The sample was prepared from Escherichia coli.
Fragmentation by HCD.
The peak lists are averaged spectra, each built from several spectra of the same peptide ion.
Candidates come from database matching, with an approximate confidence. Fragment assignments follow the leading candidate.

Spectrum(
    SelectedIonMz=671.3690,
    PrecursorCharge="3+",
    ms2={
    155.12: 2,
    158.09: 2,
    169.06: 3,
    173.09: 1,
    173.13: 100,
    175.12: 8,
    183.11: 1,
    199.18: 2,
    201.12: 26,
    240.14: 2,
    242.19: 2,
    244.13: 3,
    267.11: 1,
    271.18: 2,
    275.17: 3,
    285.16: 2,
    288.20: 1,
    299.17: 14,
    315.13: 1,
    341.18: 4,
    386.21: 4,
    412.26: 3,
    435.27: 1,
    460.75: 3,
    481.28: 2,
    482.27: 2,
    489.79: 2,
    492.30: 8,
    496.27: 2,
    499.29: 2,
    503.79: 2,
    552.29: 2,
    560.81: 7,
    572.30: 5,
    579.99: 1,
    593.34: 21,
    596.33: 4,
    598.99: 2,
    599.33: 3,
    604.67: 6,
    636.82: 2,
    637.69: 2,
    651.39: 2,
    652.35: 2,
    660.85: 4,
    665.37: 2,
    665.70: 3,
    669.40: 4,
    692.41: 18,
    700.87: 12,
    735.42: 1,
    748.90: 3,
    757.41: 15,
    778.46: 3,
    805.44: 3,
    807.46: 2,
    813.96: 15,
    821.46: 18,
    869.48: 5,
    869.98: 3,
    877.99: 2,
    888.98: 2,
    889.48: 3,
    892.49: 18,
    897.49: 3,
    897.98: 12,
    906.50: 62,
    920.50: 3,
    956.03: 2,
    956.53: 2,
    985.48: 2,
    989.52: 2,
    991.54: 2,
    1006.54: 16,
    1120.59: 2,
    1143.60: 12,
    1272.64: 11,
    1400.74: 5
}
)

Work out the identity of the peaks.
y1-NH3 (158.09), a2 (173.13), y1 (175.12), b2-H2O (183.11), b2 (201.12), b3-H2O (240.14), internal LK (242.19), internal EH (267.11), y2-NH3 (271.18), internal VGQ (285.16), y2 (288.20), internal GQL (299.17), internal NAE (315.13), b4 (386.21), internal GQLL (412.26), y3 (435.27), b5-H2O (481.28), y4 (492.30), b5 (499.29), b9++ (503.79), b10++ (560.81), y10++ (572.30), y5 (593.34), b11++ (596.33), y16+++ (604.67), y11++ (636.82), y17+++ (637.69), b12++ (660.85), parent-H2O+++ (665.37), parent-NH3+++ (665.70), y6 (692.41), y12++ (700.87), y13-NH3++ (748.90), y13++ (757.41), y14-NH3++ (805.44), y14++ (813.96), y7 (821.46), y15++ (877.99), y8 (892.49), y16-H2O++ (897.49), y16-NH3++ (897.98), y16++ (906.50), y17++ (956.03), y17++ isotope (956.53), y10 (1143.60), y11 (1272.64), y12 (1400.74)

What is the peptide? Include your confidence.
TVGQLLKEHNAEVTGFIR, probability 99%